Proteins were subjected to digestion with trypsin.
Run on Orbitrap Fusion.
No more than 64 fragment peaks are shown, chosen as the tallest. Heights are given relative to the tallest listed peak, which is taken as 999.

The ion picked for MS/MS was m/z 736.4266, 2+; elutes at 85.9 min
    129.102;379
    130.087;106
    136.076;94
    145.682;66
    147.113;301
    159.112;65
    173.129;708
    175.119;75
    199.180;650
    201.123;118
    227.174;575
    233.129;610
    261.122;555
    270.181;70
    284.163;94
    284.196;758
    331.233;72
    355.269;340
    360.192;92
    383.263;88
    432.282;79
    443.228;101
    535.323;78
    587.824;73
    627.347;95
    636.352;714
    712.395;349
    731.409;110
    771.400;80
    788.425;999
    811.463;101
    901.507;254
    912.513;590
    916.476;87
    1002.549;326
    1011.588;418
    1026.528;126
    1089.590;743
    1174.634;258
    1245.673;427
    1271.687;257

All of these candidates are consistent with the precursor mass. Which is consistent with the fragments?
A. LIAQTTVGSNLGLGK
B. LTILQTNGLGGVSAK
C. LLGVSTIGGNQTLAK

LLGVSTIGGNQTLAK (C). Number of matched b and y ions: 5 for A, 2 for B and 13 for C.

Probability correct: 0.99
Peak assignments: 129.10 y1-H2O | 130.09 y1-NH3 | 147.11 y1 | 199.18 a2 | 201.12 y2-NH3 | 227.17 b2 | 270.18 internal LGV | 284.20 b3 | 331.23 y3 | 355.27 a4 | 383.26 b4 | 432.28 y4 | 731.41 y7 | 771.40 y8-NH3 | 788.43 y8 | 901.51 y9 | 912.51 b10 | 1002.55 y10 | 1089.59 y11 | 1245.67 y13